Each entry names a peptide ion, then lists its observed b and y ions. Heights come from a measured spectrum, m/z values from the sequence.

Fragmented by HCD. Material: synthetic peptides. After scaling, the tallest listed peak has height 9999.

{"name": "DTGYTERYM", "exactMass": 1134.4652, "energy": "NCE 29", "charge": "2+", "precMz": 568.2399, "peaks": [[150.058,1012,"y1"],[217.082,3403,"b2"],[274.103,1022,"b3"],[313.122,600,"y2"],[350.160,277,"y5^2"],[412.183,116,"b7^2"],[431.692,417,"y6^2"],[437.167,431,"b4"],[469.223,1158,"y3"],[493.714,402,"b8^2"],[510.726,241,"y8^2"],[538.214,256,"b5"],[598.265,2624,"y4"],[699.313,9999,"y5"],[823.358,606,"b7"],[862.376,2406,"y6"],[919.398,9066,"y7"],[986.421,378,"b8"]]}

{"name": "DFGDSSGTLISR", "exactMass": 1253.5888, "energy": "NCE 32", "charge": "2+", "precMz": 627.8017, "peaks": [[175.119,587,"y1"],[262.151,1682,"y2"],[263.103,2717,"b2"],[320.124,1288,"b3"],[375.235,980,"y3"],[435.151,601,"b4"],[488.319,868,"y4"],[522.183,229,"b5"],[589.367,800,"y5"],[609.215,94,"b6"],[646.388,3322,"y6"],[733.420,3982,"y7"],[820.452,6035,"y8"],[935.479,2379,"y9"],[992.501,9999,"y10"]]}

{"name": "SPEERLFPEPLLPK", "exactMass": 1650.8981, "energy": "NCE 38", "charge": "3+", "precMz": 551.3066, "peaks": [[147.113,1499,"y1"],[185.092,993,"b2"],[244.166,9999,"y2"],[284.197,665,"y5^2"],[300.143,656,"b5^2"],[314.135,202,"b3"],[356.685,420,"b6^2"],[357.250,1268,"y3"],[397.245,460,"y7^2"],[430.219,354,"b7^2"],[443.177,58,"b4"],[470.334,283,"y4"],[478.745,220,"b8^2"],[543.267,178,"b9^2"],[567.386,3230,"y5"],[591.793,141,"b10^2"],[599.278,1703,"b5"],[669.893,253,"y11^2"],[712.362,1467,"b6"],[734.414,716,"y12^2"],[782.940,183,"y13^2"],[793.482,1260,"y7"],[859.431,2116,"b7"],[956.484,51,"b8"],[1085.526,1023,"b9"],[1295.663,233,"b11"]]}

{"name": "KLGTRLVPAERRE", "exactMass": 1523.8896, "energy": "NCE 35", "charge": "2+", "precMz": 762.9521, "peaks": [[148.060,213,"y1"],[242.186,113,"b2"],[304.162,831,"y2"],[460.263,614,"y3"],[556.357,247,"b5"],[611.375,625,"b11^2"],[669.441,108,"b6"],[689.425,9999,"b12^2"],[757.395,111,"y6"],[768.509,401,"b7"],[936.599,123,"b9"],[969.548,166,"y8"],[1065.641,947,"b10"],[1221.743,291,"b11"]]}

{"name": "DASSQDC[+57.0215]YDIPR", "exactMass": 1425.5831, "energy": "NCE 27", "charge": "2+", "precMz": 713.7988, "peaks": [[175.119,581,"y1"],[187.071,2641,"b2"],[272.172,9999,"y2"],[274.103,1523,"b3"],[361.135,258,"b4"],[385.256,2265,"y3"],[412.192,52,"y6^2"],[469.705,30,"y7^2"],[489.194,309,"b5"],[500.283,1766,"y4"],[533.735,843,"y8^2"],[577.251,705,"y9^2"],[604.221,417,"b6"],[620.767,800,"y10^2"],[656.285,63,"y11^2"],[663.346,1777,"y5"],[764.252,172,"b7"],[823.377,2396,"y6"],[938.404,5112,"y7"],[1042.342,476,"b9"],[1066.462,1880,"y8"],[1153.494,1774,"y9"],[1155.426,301,"b10"],[1240.526,894,"y10"]]}

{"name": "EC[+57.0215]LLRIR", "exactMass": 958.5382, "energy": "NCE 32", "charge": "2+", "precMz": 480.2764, "peaks": [[175.119,7275,"y1"],[279.198,443,"y4^2"],[288.203,2593,"y2"],[290.081,3088,"b2"],[335.740,1371,"y5^2"],[336.679,53,"b5^2"],[393.221,73,"b6^2"],[403.165,945,"b3"],[415.755,9999,"y6^2"],[444.304,571,"y3"],[516.249,93,"b4"],[557.388,967,"y4"],[670.472,936,"y5"],[672.350,2464,"b5"],[785.434,1335,"b6"],[830.503,143,"y6"]]}

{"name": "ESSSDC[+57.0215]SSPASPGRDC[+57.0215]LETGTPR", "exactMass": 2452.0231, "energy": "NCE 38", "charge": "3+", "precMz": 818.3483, "peaks": [[175.119,2096,"y1"],[217.082,3652,"b2"],[272.172,1431,"y2"],[531.289,2593,"y5"],[679.828,3984,"y12^2"],[723.344,1604,"y13^2"],[758.862,1067,"y14^2"],[807.389,9999,"y15^2"],[850.905,3166,"y16^2"],[894.421,2320,"y17^2"],[933.446,7123,"y8"],[974.436,1559,"y18^2"],[1031.949,2420,"y19^2"],[1048.473,2015,"y9"],[1075.465,1318,"y20^2"],[1118.981,1678,"y21^2"]]}

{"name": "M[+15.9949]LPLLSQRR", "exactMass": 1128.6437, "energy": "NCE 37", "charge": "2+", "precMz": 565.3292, "peaks": [[175.119,3239,"y1"],[261.127,674,"b2"],[330.201,188,"y5^2"],[331.220,76,"y2"],[358.180,209,"b3"],[386.743,118,"y6^2"],[435.269,9999,"y7^2"],[459.279,192,"y3"],[471.264,125,"b4"],[491.811,1262,"y8^2"],[546.311,514,"y4"],[659.395,616,"y5"],[772.479,422,"y6"],[869.532,2362,"y7"]]}

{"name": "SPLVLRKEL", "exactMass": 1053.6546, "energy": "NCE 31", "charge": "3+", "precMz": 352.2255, "peaks": [[132.102,1369,"y1"],[185.092,662,"b2"],[329.716,649,"y5^2"],[379.250,2932,"y6^2"],[389.239,595,"y3"],[435.792,2073,"y7^2"],[484.319,349,"y8^2"],[545.341,3579,"y4"],[658.425,8451,"y5"],[757.493,9999,"y6"],[870.577,3269,"y7"]]}

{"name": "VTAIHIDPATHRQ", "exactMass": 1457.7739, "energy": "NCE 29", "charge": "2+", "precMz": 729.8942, "peaks": [[147.076,1961,"y1"],[201.123,343,"b2"],[272.160,1116,"b3"],[303.178,424,"y2"],[385.245,677,"b4"],[440.236,422,"y3"],[522.303,2116,"b5"],[537.776,4021,"y9^2"],[594.318,876,"y10^2"],[629.836,1565,"y11^2"],[635.388,1564,"b6"],[656.860,607,"b12^2"],[680.360,438,"y12^2"],[709.374,9999,"y6"],[750.414,2741,"b7"],[824.401,4057,"y7"],[937.485,2898,"y8"],[1074.544,3503,"y9"]]}